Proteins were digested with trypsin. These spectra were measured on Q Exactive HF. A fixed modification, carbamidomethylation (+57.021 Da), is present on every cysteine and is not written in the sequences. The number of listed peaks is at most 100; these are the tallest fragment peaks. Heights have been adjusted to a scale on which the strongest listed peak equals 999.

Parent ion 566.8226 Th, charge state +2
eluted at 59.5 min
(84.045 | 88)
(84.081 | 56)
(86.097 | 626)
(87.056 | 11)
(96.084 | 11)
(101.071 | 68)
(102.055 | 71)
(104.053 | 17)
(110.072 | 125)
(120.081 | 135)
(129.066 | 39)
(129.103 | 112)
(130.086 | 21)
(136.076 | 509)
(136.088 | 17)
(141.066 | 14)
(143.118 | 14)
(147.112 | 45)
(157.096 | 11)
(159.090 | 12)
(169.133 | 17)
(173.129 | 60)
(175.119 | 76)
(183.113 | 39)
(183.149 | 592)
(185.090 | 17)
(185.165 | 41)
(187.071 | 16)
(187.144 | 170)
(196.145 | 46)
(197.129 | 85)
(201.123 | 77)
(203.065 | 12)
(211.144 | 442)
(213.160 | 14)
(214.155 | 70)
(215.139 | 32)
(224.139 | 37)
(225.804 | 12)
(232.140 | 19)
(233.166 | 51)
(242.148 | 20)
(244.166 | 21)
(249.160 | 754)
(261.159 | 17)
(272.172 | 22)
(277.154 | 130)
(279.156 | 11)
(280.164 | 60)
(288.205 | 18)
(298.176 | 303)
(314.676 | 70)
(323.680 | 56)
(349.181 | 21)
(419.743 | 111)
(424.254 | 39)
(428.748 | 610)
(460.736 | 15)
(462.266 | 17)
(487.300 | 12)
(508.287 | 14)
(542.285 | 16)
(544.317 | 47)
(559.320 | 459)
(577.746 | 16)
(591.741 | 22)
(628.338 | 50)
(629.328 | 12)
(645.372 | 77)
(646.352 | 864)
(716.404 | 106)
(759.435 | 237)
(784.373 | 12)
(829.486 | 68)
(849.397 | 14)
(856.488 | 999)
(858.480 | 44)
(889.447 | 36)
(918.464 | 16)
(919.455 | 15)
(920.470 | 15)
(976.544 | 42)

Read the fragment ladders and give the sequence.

Converting the precursor at m/z 566.8226 (2+) to neutral mass gives 1131.631 Da.

y series, C-terminal residue first, counted from water plus a proton (19.018):
y1 175.119: +156.101 = R
y3 349.181: +174.062 = possibly S + S
y4 462.266: +113.085 = L/I
y5 559.320: +97.054 = P
y6 646.352: +87.032 = S
y7 759.435: +113.083 = L/I
y8 856.488: +97.053 = P
The last y ion falls 276.15 short of MH+, which corresponds to maybe L/I + Y; order not shown

Sequence with mass gaps: [276.15]PLSPL[174.062]R. Read L as L or I.

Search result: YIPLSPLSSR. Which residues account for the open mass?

- YI: calculated 276.147, observed 276.15
- SS: calculated 174.064, observed 174.062
The peptide's calculated mass is 1131.629 Da.

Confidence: 99%
Identified fragments: 86.097 is Imm-L/I, 136.076 is Imm-Y, 157.096 is int SP-CO, 173.129 is int LS-CO, 175.119 is y(1), 183.113 is int LS-H2O, 183.149 is int IP-CO, 185.090 is int SP, 201.123 is int LS, 211.144 is int IP, 249.160 is a(2), 277.154 is b(2), 280.164 is y(5)^2+, 298.176 is int PLS, 314.676 is y(6)-H2O^2+, 323.680 is y(6)^2+, 349.181 is y(3), 419.743 is y(8)-H2O^2+, 428.748 is y(8)^2+, 462.266 is y(4), 559.320 is y(5), 628.338 is y(6)-H2O, 629.328 is y(6)-NH3, 646.352 is y(6), 759.435 is y(7), 856.488 is y(8)